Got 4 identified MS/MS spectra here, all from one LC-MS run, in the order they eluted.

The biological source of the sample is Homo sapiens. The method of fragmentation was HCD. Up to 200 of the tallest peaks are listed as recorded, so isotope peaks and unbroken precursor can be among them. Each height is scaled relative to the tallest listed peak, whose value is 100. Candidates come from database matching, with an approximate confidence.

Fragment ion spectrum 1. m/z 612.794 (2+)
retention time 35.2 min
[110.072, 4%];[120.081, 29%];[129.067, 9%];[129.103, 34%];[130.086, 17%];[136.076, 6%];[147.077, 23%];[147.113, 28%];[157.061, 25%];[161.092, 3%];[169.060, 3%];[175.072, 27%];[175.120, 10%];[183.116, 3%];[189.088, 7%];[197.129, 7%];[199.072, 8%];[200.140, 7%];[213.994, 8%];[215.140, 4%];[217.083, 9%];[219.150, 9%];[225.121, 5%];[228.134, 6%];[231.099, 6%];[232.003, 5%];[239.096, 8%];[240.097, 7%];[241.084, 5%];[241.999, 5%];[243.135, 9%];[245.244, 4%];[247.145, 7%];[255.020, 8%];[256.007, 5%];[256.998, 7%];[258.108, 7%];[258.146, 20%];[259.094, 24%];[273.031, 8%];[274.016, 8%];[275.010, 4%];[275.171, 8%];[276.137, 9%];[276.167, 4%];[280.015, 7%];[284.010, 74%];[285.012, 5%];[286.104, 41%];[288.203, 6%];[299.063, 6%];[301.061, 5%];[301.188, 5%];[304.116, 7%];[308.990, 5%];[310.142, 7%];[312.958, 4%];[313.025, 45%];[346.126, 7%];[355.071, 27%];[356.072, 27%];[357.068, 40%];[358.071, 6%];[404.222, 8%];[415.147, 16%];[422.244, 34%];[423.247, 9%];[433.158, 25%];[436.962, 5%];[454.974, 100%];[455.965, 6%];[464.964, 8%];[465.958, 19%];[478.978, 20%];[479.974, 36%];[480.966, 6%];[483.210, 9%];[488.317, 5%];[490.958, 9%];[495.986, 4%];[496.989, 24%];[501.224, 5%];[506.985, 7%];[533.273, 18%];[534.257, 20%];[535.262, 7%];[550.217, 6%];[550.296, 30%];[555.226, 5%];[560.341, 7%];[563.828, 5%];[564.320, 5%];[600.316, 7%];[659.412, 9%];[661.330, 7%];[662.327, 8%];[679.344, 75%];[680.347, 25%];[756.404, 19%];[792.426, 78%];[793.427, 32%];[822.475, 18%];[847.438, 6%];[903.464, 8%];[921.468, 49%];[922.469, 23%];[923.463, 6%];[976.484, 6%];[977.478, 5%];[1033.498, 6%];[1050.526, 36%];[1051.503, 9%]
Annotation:
120.08 Imm-F
129.10 y(1)-H2O
130.09 y(1)-NH3
147.08 a(2)
147.11 y(1)
157.06 b(2)-H2O
175.07 b(2)
258.15 y(2)-NH3
275.17 y(2)
286.10 b(3)-H2O
304.12 b(3)
346.13 int. SEE
415.15 b(4)-H2O
422.24 y(3)
423.25 y(3)+i
433.16 b(4)
501.22 int. EELE
533.27 y(4)-NH3
550.30 y(4)
661.33 y(5)-H2O
662.33 y(5)-NH3
679.34 y(5)
680.35 y(5)+i
792.43 y(6)
793.43 y(6)+i
903.46 y(7)-H2O
921.47 y(7)
922.47 y(7)+i
1033.50 y(8)-NH3
1050.53 y(8)
Leading candidate: SSEELEQFQK, confident
Backbone bonds with an ion: 8 of 9; Precursor neutral mass: 1223.573 Da

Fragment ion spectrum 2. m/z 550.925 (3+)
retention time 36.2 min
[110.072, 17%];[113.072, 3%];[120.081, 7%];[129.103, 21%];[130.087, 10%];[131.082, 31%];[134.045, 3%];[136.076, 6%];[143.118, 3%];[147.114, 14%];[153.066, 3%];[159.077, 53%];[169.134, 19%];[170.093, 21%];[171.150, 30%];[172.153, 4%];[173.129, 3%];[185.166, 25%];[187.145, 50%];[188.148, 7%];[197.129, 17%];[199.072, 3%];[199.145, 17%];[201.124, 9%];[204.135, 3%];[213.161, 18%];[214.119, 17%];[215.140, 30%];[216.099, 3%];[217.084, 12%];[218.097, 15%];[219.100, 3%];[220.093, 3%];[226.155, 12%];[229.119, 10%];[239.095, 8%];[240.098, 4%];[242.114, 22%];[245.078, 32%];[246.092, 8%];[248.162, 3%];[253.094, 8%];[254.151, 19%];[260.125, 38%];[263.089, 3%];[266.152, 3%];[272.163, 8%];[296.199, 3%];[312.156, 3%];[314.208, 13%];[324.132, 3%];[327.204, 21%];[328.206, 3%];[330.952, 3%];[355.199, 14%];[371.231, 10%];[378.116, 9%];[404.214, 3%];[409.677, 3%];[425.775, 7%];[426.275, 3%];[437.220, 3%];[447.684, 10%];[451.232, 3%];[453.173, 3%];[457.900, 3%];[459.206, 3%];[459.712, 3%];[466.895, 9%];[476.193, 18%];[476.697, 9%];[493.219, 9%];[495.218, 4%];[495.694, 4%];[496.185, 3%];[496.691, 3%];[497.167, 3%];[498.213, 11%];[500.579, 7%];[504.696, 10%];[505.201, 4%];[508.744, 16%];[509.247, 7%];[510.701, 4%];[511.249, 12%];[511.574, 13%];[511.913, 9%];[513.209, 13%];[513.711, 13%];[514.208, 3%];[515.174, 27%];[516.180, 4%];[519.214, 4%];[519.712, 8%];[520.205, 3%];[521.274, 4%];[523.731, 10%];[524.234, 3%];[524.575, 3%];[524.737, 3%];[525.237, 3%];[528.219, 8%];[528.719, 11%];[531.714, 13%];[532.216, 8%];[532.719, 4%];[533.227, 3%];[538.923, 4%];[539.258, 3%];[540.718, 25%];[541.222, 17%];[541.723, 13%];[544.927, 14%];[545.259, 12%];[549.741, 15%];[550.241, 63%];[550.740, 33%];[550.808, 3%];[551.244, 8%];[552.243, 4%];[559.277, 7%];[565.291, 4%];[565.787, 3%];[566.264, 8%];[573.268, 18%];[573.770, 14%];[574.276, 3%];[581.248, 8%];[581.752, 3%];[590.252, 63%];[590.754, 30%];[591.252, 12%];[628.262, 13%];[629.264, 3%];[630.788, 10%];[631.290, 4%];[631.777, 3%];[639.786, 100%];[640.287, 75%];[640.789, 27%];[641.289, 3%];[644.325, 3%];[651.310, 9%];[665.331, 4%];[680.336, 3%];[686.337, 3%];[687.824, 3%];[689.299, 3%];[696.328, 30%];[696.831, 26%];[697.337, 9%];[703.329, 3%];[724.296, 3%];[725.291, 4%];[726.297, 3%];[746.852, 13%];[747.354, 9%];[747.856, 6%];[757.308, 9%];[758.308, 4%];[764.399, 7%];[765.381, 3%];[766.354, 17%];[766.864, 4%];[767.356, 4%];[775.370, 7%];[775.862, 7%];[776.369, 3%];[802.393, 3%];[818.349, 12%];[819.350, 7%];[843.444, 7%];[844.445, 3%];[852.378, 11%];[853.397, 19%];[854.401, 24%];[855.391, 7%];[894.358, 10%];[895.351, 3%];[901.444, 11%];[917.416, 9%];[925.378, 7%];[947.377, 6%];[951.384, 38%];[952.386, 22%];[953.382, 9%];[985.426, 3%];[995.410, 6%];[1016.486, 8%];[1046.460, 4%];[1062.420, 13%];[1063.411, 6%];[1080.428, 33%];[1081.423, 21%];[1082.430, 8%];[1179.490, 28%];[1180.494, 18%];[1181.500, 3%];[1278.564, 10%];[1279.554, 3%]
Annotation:
110.07 Imm-H
131.08 a(2)
134.05 y(1)
159.08 b(2)
171.15 int. VV-CO
172.15 int. VV-CO+i
185.17 int. IV-CO
187.15 int. TI-CO
188.15 int. TI-CO+i
197.13 int. TI-H2O
199.15 int. VV
201.12 int. VE-CO
213.16 int. IV
215.14 int. TI
229.12 int. VE
242.11 b(3)-H2O
245.08 y(2)-H2O
253.09 int. HD
254.15 int. GTI-H2O
260.13 b(3)
263.09 y(2)
272.16 int. GTI
296.20 int. TIV-H2O
314.21 int. TIV
324.13 int. EGH
355.20 b(4)-H2O
371.23 int. GTIV
378.12 y(3)
447.68 y(7)²⁺
453.17 int. EGHE
476.19 y(8)²⁺
476.70 y(8)²⁺+i
497.17 y(4)-H2O
515.17 y(4)
516.18 y(4)+i
531.71 y(9)-H2O²⁺
532.22 y(9)-H2O²⁺+i
532.72 y(9)-H2O²⁺+2i
540.72 y(9)²⁺
541.22 y(9)²⁺+i
541.72 y(9)²⁺+2i
544.93 parent-H2O³⁺
545.26 parent-H2O³⁺+i
581.25 y(10)-H2O²⁺
581.75 y(10)-H2O²⁺+i
590.25 y(10)²⁺
590.75 y(10)²⁺+i
591.25 y(10)²⁺+2i
628.26 y(5)
629.26 y(5)+i
639.79 y(11)²⁺
640.29 y(11)²⁺+i
640.79 y(11)²⁺+2i
641.29 y(11)²⁺+3i
696.33 y(12)²⁺
696.83 y(12)²⁺+i
697.34 y(12)²⁺+2i
746.85 y(13)²⁺
747.35 y(13)²⁺+i
747.86 y(13)²⁺+2i
757.31 y(6)
758.31 y(6)+i
766.35 y(14)-H2O²⁺
775.37 y(14)²⁺
894.36 y(7)
951.38 y(8)
952.39 y(8)+i
953.38 y(8)+2i
1062.42 y(9)-H2O
1080.43 y(9)
1081.42 y(9)+i
1082.43 y(9)+2i
1179.49 y(10)
1180.49 y(10)+i
1181.50 y(10)+2i
1278.56 y(11)
Leading candidate: TGTIVVEGHELHDED, confident
Backbone bonds with an ion: 14 of 14; Precursor neutral mass: 1649.753 Da

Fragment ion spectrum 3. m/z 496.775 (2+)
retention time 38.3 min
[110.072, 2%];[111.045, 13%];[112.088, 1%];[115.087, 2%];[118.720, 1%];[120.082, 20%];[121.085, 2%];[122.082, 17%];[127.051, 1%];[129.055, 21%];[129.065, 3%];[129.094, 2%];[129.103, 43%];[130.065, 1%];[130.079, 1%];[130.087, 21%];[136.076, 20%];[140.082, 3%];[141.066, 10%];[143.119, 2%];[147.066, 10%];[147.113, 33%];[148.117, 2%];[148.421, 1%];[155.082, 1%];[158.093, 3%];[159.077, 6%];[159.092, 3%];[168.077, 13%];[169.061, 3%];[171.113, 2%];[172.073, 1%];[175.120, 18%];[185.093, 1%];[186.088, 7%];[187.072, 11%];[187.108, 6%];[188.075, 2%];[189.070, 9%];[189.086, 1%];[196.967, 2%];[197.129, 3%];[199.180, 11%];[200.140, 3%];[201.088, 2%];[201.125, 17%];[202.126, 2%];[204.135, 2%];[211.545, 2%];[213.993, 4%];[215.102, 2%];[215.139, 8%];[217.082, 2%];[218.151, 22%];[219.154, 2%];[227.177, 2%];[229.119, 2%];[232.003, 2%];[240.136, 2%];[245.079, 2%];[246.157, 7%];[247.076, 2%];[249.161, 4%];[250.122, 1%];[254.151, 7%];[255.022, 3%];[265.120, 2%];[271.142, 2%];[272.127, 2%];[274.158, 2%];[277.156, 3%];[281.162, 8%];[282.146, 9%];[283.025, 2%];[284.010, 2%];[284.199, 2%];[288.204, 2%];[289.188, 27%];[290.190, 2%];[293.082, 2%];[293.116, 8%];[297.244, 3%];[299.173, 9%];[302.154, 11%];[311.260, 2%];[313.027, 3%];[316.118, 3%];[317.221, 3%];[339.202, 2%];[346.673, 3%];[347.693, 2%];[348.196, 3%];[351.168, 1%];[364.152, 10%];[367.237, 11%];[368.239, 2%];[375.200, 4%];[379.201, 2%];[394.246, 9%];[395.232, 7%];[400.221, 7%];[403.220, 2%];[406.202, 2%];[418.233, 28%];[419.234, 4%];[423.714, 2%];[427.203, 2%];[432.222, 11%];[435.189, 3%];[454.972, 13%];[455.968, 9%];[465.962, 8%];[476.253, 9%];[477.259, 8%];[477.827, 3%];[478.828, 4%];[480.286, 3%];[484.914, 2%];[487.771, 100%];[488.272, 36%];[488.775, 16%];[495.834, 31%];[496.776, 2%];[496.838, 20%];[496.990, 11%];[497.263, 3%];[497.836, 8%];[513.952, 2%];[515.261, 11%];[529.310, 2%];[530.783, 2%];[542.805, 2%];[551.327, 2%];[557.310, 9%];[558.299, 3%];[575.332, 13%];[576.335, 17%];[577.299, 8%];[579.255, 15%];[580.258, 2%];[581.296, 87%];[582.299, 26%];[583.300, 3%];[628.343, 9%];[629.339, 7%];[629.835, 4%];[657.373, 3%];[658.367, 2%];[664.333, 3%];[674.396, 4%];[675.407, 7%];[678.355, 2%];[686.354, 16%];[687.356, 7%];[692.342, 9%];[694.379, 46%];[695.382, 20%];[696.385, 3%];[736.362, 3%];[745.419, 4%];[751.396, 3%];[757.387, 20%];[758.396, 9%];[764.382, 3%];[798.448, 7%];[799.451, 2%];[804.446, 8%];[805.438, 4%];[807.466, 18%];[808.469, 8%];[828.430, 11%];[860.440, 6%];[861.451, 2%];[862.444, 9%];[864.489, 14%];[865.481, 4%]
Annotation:
129.10 y(1)-H2O
130.09 y(1)-NH3
136.08 Imm-Y
143.12 int. GL-CO
147.11 y(1)
148.12 y(1)+i
158.09 a(2)
168.08 b(2)-H2O
169.06 b(2)-NH3
171.11 int. GL
186.09 b(2)
199.18 int. LL-CO
200.14 y(2)-H2O
201.09 int. EA
201.13 y(2)-NH3
202.13 y(2)-NH3+i
218.15 y(2)
219.15 y(2)+i
227.18 int. LL
249.16 int. LY-CO
265.12 int. YE-CO
272.13 int. EAA
277.16 int. LY
281.16 b(3)-H2O
282.15 b(3)-NH3
284.20 int. GLL
289.19 y(3)
290.19 y(3)+i
293.12 int. YE
299.17 b(3)
347.69 y(6)²⁺
364.15 int. YEA
394.25 b(4)-H2O
395.23 b(4)-NH3
400.22 y(4)-H2O
406.20 int. LYE
418.23 y(4)
419.23 y(4)+i
435.19 int. YEAA
487.77 parent-H2O²⁺
488.27 parent-H2O²⁺+i
488.78 parent-H2O²⁺+2i
496.78 parent²⁺
557.31 b(5)-H2O
558.30 b(5)-NH3
581.30 y(5)
582.30 y(5)+i
583.30 y(5)+2i
686.35 b(6)-H2O
687.36 b(6)-H2O+i
694.38 y(6)
695.38 y(6)+i
696.39 y(6)+2i
757.39 b(7)-H2O
758.40 b(7)-H2O+i
807.47 y(7)
808.47 y(7)+i
828.43 b(8)-H2O
864.49 y(8)
Leading candidate: QGLLYEAAK, confident
Backbone bonds with an ion: 8 of 8; Precursor neutral mass: 991.535 Da

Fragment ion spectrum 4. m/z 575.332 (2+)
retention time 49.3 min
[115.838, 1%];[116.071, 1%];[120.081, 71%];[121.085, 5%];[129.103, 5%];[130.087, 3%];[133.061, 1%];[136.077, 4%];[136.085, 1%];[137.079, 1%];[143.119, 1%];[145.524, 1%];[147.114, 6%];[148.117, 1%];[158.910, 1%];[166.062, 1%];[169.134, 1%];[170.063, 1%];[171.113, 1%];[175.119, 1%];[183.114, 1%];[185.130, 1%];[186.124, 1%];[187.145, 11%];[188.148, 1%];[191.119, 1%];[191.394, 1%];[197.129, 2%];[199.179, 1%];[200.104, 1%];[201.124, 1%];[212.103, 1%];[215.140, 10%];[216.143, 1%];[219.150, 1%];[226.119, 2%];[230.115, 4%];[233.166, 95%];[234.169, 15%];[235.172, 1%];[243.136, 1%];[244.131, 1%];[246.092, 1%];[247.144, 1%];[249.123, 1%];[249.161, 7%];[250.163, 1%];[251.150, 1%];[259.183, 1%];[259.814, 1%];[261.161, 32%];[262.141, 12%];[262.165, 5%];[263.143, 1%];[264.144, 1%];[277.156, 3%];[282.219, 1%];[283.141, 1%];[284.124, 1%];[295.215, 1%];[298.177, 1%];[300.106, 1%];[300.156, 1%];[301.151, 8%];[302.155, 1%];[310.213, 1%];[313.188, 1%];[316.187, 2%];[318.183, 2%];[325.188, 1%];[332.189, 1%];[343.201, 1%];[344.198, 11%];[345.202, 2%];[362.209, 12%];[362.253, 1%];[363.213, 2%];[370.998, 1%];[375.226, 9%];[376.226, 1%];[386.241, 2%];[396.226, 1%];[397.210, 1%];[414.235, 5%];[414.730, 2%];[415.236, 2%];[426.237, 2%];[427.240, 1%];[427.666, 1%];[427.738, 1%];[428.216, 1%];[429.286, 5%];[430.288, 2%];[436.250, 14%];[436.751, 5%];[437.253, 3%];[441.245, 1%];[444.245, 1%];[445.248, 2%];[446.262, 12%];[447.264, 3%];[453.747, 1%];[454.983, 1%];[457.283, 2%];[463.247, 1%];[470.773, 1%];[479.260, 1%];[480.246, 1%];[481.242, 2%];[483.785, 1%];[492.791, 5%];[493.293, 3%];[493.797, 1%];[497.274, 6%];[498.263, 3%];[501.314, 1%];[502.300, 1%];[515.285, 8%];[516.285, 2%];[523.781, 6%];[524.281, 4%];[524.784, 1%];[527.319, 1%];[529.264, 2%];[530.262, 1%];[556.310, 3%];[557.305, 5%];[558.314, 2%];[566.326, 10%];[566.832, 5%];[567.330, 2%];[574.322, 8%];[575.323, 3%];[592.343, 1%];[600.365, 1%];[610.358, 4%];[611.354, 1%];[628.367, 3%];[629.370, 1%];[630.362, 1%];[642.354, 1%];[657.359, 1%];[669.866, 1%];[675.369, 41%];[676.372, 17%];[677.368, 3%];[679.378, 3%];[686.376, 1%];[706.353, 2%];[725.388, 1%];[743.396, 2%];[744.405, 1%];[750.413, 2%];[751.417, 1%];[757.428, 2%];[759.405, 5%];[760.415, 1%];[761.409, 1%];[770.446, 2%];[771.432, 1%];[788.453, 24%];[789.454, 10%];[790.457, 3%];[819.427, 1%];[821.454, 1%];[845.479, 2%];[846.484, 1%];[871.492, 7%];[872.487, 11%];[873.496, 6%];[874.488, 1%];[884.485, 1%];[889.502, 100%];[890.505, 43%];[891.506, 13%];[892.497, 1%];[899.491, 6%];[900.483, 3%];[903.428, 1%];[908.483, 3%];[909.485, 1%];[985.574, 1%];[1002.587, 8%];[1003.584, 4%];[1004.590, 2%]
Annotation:
120.08 Imm-F
121.09 Imm-F+i
129.10 y(1)-H2O
130.09 y(1)-NH3
147.11 y(1)
148.12 y(1)+i
185.13 int. AI
187.15 int. LT-CO
188.15 int. LT-CO+i
197.13 int. LT-H2O
200.10 int. QA
212.10 int. TQ-H2O
215.14 int. LT
216.14 int. LT+i
230.12 int. TQ
233.17 a(2)
234.17 a(2)+i
235.17 a(2)+2i
244.13 y(2)-H2O
261.16 b(2)
262.14 y(2)
262.17 b(2)+i
263.14 y(2)+i
283.14 int. TQA-H2O
298.18 int. TLT-H2O
300.16 int. AID
301.15 int. TQA
302.16 int. TQA+i
313.19 int. QAI
316.19 int. TLT
325.19 int. LTQ-H2O
343.20 int. LTQ
344.20 b(3)-H2O
345.20 b(3)-H2O+i
362.21 b(3)
363.21 b(3)+i
375.23 y(3)
376.23 y(3)+i
414.24 int. LTQA
415.24 int. LTQA+i
428.22 int. QAID
436.25 y(8)-H2O²⁺
436.75 y(8)-H2O²⁺+i
437.25 y(8)-H2O²⁺+2i
444.25 int. TLTQ
446.26 y(4)
447.26 y(4)+i
457.28 b(4)-H2O
492.79 y(9)-H2O²⁺
493.29 y(9)-H2O²⁺+i
493.80 y(9)-H2O²⁺+2i
556.31 y(5)-H2O
566.33 parent-H2O²⁺
566.83 parent-H2O²⁺+i
567.33 parent-H2O²⁺+2i
657.36 y(6)-H2O
675.37 y(6)
676.37 y(6)+i
757.43 b(7)-H2O
770.45 y(7)-H2O
771.43 y(7)-NH3
788.45 y(7)
789.45 y(7)+i
790.46 y(7)+2i
871.49 b(8)-NH3
889.50 y(8)
890.51 y(8)+i
891.51 y(8)+2i
1002.59 y(9)
1003.58 y(9)+i
1004.59 y(9)+2i
Leading candidate: FLTLTQAIDK, confident
Backbone bonds with an ion: 8 of 9; Precursor neutral mass: 1148.649 Da